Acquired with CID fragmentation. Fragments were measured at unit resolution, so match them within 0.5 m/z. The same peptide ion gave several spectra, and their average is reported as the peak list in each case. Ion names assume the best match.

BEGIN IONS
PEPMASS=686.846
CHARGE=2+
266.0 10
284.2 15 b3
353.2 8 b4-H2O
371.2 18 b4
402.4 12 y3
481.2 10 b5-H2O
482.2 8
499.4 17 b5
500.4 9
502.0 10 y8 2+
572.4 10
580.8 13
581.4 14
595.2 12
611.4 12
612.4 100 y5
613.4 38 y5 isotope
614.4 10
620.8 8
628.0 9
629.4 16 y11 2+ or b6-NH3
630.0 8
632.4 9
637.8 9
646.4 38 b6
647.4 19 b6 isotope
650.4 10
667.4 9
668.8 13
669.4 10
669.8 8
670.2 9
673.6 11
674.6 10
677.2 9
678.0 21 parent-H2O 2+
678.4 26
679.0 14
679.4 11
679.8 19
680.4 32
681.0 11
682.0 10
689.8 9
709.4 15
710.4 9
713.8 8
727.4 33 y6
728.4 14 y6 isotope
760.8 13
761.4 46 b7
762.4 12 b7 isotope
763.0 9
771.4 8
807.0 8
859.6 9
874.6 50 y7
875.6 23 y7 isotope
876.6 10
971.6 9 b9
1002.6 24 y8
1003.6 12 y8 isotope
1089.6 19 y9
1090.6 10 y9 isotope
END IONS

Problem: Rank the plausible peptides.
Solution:
#1 DPASQFDPINLR (confident)

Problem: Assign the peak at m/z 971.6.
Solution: Assignment for m/z 971.6: b9, i.e. the first 9 residues (DPASQFDPI), charge 1+.

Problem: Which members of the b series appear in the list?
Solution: b3, b4, b5, b6, b7 and b9.

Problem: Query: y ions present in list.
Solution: y3, y5, y6, y7, y8 and y9.

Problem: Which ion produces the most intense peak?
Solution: The peak at m/z 612.4 is y5: the last 5 residues (PINLR), charge 1+.